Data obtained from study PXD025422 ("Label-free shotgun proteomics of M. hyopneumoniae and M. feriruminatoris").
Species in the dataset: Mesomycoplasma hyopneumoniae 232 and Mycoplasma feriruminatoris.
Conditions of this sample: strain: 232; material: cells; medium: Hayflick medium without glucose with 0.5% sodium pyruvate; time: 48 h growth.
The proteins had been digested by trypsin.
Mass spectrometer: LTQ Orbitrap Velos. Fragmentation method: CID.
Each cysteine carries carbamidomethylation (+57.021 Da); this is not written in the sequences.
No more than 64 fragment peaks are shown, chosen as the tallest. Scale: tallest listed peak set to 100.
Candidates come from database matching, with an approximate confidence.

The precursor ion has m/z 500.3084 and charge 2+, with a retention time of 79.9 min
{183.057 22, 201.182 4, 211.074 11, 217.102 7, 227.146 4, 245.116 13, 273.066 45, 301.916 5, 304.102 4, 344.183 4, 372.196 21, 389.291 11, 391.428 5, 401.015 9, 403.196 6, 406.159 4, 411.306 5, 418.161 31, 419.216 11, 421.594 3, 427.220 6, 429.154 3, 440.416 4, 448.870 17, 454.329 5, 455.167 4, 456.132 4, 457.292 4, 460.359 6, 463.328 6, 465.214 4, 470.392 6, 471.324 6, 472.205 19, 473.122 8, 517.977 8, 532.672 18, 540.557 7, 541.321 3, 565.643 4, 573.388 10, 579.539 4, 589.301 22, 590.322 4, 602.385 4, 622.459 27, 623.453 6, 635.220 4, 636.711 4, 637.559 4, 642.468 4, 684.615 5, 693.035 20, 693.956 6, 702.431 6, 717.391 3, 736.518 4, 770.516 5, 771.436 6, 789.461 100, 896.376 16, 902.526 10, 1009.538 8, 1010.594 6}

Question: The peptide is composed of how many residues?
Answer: Residues: 9.

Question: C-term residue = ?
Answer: Lysine, i.e. K.

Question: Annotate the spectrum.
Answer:
- y5, 573.39
- y6, 702.43
- y7, 789.46
- int EIT, 344.18

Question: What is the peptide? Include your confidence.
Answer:
#1 PISEITIVK (0.99)

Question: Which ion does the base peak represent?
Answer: m/z 789.461 is labelled y7, which refers to the last 7 residues (SEITIVK), charge 1+.

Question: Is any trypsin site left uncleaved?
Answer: Count: 0.